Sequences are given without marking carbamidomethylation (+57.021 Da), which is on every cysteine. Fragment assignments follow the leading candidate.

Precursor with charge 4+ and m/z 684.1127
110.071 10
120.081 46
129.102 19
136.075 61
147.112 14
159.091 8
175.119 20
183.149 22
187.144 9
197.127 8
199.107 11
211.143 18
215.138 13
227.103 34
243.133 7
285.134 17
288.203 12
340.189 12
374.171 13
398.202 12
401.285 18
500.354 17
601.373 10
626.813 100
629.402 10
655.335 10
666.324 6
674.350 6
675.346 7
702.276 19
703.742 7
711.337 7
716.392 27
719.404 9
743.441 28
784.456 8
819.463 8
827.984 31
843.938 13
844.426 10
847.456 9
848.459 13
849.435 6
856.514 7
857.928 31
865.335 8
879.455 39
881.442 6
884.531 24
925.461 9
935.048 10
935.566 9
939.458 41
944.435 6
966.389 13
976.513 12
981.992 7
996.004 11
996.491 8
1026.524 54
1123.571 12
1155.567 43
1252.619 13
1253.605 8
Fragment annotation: 136.075 -> Y immonium | 175.119 -> y1 | 288.203 -> y2 | 401.285 -> y3 | 500.354 -> y4 | 629.402 -> y5 | 702.276 -> b6 | 711.337 -> b12 2+ | 716.392 -> y18 3+ | 743.441 -> y6 | 784.456 -> y13 2+ | 819.463 -> y14-NH3 2+ | 827.984 -> y14 2+ | 856.514 -> y7 | 857.928 -> b15 2+ | 865.335 -> b7 | 884.531 -> y15 2+ | 935.048 -> y16 2+ | 939.458 -> b16 2+ | 966.389 -> b8 | 996.004 -> b17 2+
ID: SNRNDDYTLSVRPPVYLNEVILR
Chance of being right: 99%
Molecular formula: C120H193N35O38 | Share of listed intensity explained: 37% | Bonds covered: 15 of 22 | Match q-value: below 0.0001 | Source protein: Glutamate receptor ionotropic, delta-2 (Grid2, Q61625) | Position in protein: 136-158 | Organism: Mus musculus | Observed mass: 2732.422 Da

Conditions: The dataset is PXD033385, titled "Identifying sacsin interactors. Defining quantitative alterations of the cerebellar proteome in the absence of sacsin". Organisms in this study: Homo sapiens and Mus musculus. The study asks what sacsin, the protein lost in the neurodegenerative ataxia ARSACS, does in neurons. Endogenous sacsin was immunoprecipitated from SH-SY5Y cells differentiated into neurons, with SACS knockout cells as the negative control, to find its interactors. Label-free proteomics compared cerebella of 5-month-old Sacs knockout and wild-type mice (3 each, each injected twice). The sample: strain: C57BL/6; material: cerebellum; genotype: wild type; extract: whole tissue lysate (8 M urea); method: Orbitrap Exploris 480. The peptides come from proteins digested with trypsin. The method of fragmentation was HCD.